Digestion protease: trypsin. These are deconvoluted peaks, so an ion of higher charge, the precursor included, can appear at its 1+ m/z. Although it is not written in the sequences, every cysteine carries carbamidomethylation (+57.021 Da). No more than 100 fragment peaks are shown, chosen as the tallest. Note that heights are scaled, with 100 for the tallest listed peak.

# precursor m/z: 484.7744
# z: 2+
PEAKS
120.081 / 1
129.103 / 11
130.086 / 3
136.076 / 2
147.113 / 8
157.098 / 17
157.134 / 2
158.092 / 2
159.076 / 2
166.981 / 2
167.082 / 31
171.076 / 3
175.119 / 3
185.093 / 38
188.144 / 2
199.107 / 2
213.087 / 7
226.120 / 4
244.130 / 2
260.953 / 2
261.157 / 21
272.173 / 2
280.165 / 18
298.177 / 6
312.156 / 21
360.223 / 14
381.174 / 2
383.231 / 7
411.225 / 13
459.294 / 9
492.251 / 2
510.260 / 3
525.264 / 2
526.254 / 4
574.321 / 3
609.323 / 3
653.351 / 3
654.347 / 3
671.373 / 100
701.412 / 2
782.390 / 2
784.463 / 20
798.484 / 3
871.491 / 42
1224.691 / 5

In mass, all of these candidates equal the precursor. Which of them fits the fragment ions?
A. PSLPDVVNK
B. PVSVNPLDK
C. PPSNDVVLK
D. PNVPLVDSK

A, sequence PSLPDVVNK.

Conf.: 0.99
Peak annotations: y1 = 147.113, y2 = 261.157, y3 = 360.223, y4 = 459.294, y5 = 574.321, y6 = 671.373, y7 = 784.463, y8 = 871.491, b2 = 185.093, b3 = 298.177, b5 = 510.260, b6 = 609.323, y1-H2O = 129.103, y1-NH3 = 130.086, y2-NH3 = 244.130, y6-NH3 = 654.347, b2-H2O = 167.082, b3-H2O = 280.165, b5-H2O = 492.251, a2 = 157.098, PD internal = 213.087, PDV internal = 312.156, PDVV internal = 411.225, PDVVN internal = 525.264